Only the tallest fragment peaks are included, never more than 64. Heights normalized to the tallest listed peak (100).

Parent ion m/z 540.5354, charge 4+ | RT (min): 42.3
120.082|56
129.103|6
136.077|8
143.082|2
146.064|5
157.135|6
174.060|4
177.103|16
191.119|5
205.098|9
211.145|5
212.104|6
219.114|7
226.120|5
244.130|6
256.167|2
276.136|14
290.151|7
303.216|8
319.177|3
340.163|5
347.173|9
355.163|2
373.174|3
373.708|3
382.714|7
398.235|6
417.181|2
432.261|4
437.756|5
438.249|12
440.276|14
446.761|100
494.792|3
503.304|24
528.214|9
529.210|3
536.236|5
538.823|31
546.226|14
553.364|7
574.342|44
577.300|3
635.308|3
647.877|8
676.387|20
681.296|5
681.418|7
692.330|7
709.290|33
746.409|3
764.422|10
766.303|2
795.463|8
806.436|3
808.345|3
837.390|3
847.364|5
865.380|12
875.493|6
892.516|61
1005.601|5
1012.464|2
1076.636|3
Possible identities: {"(+42.01)-MDKEYVGFAALPNQLHRK": "99%"}
Modified residues: acetylation on the N-terminus; Calculated mass: 2158.0993 Da; Backbone bonds with an ion: 15 of 17; From protein: Septin-1 (SEPTIN1, Q8WYJ6); Location: 6-23; Taxon: Homo sapiens; Observed mass: 2158.112 Da
Explained peaks: y(2) (303.22) | y(3) (440.28) | y(4) (553.36) | y(5) (681.42) | y(6) (795.46) | y(6)++ (398.24) | y(7) (892.52) | y(7)++ (446.76) | y(8) (1005.60) | y(8)++ (503.30) | y(9) (1076.64) | y(9)++ (538.82) | y(10)++ (574.34) | y(11)++ (647.88) | y(12)++ (676.39) | b(1) (174.06) | b(3) (417.18) | b(4) (546.23) | b(5) (709.29) | b(7) (865.38) | y(1)-H2O (129.10) | y(7)-NH3 (875.49) | y(7)-NH3++ (438.25) | y(8)-NH3++ (494.79) | b(4)-H2O (528.21) | b(7)-H2O (847.36) | a(1) (146.06) | a(5) (681.30) | a(7) (837.39) | int. AA (143.08) | int. GF-CO (177.10) | int. FA-CO (191.12) | int. GF (205.10) | int. LP (211.15) | int. PN (212.10) | int. FA (219.11) | int. DK (244.13) | int. AAL (256.17) | int. GFA (276.14) | int. FAA (290.15) | int. PNQ (340.16) | int. GFAA (347.17) | int. DKE-H2O (355.16) | int. DKE (373.17) | int. DKEY (536.24) | int. PNQLHR (746.41) | imm F (120.08) | imm Y (136.08)

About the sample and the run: The sample originates from Homo sapiens. Peptide fragmentation: HCD.